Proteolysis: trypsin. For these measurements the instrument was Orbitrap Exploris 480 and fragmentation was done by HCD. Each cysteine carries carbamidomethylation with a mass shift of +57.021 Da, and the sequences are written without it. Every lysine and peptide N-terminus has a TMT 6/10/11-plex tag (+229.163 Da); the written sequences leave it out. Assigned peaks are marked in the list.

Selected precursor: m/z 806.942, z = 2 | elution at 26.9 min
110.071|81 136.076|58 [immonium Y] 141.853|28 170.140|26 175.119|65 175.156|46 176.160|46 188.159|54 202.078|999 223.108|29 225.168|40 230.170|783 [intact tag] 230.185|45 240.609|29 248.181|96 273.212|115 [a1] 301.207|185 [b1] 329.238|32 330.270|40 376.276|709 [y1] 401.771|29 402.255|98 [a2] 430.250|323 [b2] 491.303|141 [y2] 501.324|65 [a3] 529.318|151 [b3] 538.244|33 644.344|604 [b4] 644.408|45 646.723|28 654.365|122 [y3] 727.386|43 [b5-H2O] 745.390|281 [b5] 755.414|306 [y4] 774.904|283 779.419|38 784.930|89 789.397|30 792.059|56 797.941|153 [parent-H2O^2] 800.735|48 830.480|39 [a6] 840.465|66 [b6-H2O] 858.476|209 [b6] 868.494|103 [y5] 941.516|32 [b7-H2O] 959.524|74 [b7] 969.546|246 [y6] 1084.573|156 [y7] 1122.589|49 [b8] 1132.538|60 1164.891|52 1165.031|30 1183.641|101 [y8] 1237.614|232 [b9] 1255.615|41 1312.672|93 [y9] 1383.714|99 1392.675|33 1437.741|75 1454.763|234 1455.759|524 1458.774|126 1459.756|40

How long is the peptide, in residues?
Its length is 10 residues.

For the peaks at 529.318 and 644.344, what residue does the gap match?
The distance between the peaks is 115.026, which fits the residue mass of asparagine (N) with deamidation, 115.027.

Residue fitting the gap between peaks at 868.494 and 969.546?
Taking the difference yields 101.052, in agreement with threonine (T), residue mass 101.048.

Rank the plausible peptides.
AEVN[Deamidated]TITYDK
Conf.: confident, 99%

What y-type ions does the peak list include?
y1, y2, y3, y4, y5, y6, y7, y8 and y9.

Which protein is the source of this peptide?
DNA-directed RNA polymerase subunit omega (EG352_14050, A0A1Z3W5T2, Chryseobacterium indologenes), residues 8 to 17; it is shared, with other genes numbering 4.

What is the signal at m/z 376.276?
At m/z 376.276: y1, corresponding to the last residue (K), charge 1+.